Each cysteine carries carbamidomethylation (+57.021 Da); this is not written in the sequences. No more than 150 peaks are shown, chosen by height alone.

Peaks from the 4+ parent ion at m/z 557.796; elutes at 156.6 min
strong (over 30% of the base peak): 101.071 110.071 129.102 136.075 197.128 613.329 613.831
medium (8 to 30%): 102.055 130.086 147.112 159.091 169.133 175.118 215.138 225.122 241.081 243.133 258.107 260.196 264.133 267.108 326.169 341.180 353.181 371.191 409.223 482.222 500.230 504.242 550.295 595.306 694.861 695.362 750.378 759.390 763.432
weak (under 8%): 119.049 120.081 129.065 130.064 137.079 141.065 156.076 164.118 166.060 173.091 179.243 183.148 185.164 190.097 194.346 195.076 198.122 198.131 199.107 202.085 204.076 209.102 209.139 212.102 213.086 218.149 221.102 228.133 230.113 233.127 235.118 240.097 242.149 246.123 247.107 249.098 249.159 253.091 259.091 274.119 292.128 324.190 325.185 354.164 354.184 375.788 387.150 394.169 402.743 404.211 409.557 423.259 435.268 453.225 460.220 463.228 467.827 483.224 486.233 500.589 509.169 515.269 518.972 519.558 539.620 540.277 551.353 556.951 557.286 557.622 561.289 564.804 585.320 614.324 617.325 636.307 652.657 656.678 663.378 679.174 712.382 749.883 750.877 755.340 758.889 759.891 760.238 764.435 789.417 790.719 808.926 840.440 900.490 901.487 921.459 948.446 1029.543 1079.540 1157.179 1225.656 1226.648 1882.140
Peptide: ELQELVQYPVEHPDKYLK
Chance of being right: 0.99
Not ruled out: nothing close
Mods: none
Molecular formula: C103H158N24O31
Calculated monoisotopic mass: 2227.1525 Da
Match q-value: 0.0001
Organism: Brugia malayi
Neutral mass: 2227.155 Da
Fragment ions:
- y(1), 147.112
- y(2), 260.196
- y(3), 423.259
- y(4), 551.353
- y(6), 763.432
- y(7), 900.490
- y(8)++, 515.269
- y(9)++, 564.804
- y(10), 1225.656
- y(10)+++, 409.223
- y(11)++, 694.861
- y(12)++, 758.889
- b(2), 243.133
- b(3), 371.191
- b(4), 500.230
- b(6), 712.382
- b(7), 840.440
- y(1)-H2O, 129.102
- y(1)-NH3, 130.086
- y(12)-H2O++, 749.883
- y(12)-NH3++, 750.378
- b(2)-H2O, 225.122
- b(3)-H2O, 353.181
- b(3)-NH3, 354.164
- b(4)-H2O, 482.222
- b(5)-H2O, 595.306
- b(6)-NH3, 695.362
- a(1), 102.055
- a(2), 215.138
- int PV-CO, 169.133
- int PV, 197.128
- int PD, 213.086
- int VQ, 228.133
- int QE-CO, 230.113
- int HP, 235.118
- int QE-H2O, 240.097
- int LQ, 242.149
- int EH-H2O, 249.098
- int QE, 258.107
- int QY-CO, 264.133
- int EH, 267.108
- int QY, 292.128
- int PVE, 326.169
- int PDK, 341.180
- int PVEH, 463.228
- int PDKY, 504.242
- int PDKYL, 617.325
- imm. Q, 101.071
- imm. H, 110.071
- imm. Y, 136.075
- imm. Y isotope, 137.079
- int PV isotope, 198.131
- b(3)-H2O isotope, 354.184
- y(10)+++ isotope, 409.557
- b(4)-H2O isotope, 483.224
- y(12)-NH3++ isotope, 750.877
- y(12)++ isotope, 759.390
- y(12)++ 2nd isotope, 759.891
- y(6) isotope, 764.435
- y(7) isotope, 901.487
Further peaks fit a co-eluting peptide: IDHQNQVQTLQEEIDFIR/4 at m/z 557.28, with y(1) 175.118, y(3) 435.268, y(4) 550.295, y(5) 663.378, y(7) 921.459

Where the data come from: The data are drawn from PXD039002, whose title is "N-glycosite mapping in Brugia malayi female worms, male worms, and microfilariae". Organism(s): Brugia malayi. Sample details: material: whole worms; time: adult male; treatment: PNGase F deglycosylation in 18O water; extract: total tryptic peptides (no enrichment). Digestion of the proteins employed trypsin. The spectra were recorded on Q Exactive.